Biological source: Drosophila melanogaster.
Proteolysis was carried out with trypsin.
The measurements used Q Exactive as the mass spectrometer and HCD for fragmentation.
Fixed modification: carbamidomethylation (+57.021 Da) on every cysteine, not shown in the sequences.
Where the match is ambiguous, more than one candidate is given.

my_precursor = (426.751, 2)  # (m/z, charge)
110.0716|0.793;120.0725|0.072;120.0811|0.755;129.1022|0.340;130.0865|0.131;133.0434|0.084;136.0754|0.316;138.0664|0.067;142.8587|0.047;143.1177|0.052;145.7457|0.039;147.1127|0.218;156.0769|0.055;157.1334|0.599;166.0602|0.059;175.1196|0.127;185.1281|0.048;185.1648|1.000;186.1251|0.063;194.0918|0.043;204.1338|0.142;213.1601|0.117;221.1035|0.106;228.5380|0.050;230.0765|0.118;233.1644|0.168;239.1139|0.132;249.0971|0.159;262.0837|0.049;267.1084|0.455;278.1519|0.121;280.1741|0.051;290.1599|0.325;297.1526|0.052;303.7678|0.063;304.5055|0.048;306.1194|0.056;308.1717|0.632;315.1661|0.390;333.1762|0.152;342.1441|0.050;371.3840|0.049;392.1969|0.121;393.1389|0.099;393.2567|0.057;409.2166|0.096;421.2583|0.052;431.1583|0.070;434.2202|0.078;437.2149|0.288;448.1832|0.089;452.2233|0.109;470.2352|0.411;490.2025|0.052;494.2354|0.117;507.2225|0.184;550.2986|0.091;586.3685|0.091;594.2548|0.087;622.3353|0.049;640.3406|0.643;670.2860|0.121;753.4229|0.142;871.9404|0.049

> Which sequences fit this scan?
VIGLHEGK [0.99]

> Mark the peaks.
147.1127 → y1 +K
204.1338 → y2 +G
333.1762 → y3 +E
470.2352 → y4 +H
640.3406 → y6 +GL
753.4229 → y7 +I
213.1601 → b2 +VI
129.1022 → y1-18
130.0865 → y1-17
186.1251 → y2-18
315.1661 → y3-18
452.2233 → y4-18
622.3353 → y6-18
185.1648 → a2
308.1717 → internal GLH
421.2583 → internal IGLH
437.2149 → internal GLHE
110.0716 → imm(H)

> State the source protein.
Bent, isoform F (bt, D1YSG0), residues 3654 to 3661.

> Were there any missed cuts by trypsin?
No missed sites.

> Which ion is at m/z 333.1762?
The peak at m/z 333.1762 is assigned to y3, which represents the last 3 residues (EGK), charge 1+.